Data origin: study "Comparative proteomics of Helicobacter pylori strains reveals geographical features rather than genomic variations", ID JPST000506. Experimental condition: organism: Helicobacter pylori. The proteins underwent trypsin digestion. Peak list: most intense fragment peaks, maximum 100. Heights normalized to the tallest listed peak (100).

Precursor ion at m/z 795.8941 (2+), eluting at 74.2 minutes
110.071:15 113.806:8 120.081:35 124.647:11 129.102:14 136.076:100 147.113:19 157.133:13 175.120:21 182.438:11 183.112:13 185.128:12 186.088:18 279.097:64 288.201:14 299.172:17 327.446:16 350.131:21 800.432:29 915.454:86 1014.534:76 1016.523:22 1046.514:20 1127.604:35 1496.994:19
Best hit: YDANLVDFTTYLR
Confidence: confident
Explained intensity: 73%
Backbone bonds with an ion: 8 of 12
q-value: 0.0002
Precursor neutral mass: 1589.774 Da
Identified fragments:
175.12 y1
288.20 y2
800.43 y6
915.45 y7
1014.53 y8
1127.60 y9
279.10 b2
350.13 b3
186.09 internal-AN
299.17 internal-ANL
120.08 imm(F)
136.08 imm(Y)